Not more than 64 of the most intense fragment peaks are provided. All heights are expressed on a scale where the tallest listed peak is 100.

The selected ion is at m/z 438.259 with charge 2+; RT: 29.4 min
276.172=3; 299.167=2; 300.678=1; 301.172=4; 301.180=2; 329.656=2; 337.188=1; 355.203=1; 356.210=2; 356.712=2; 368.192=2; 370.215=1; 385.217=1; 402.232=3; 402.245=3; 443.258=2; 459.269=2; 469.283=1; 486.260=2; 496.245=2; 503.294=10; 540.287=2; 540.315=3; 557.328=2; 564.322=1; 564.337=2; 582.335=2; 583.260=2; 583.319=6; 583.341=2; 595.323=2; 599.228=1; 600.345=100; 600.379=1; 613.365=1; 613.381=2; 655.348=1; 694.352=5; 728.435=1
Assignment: FKPMKPK (about even)
Neutral mass: 874.503 Da
Ions assigned:
503.294 → y4
600.345 → y5
300.678 → y5^2+
728.435 → y6
276.172 → b2
583.319 → y5-17
355.203 → b3-18
486.260 → b4-18
356.210 → b6-18^2+

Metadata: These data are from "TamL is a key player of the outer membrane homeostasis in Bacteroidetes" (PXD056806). The sample comes from Flavobacterium johnsoniae. Conditions of this sample: medium: CYE medium. Proteins were proteolysed with trypsin. The experiment used timsTOF Pro as its mass spectrometer.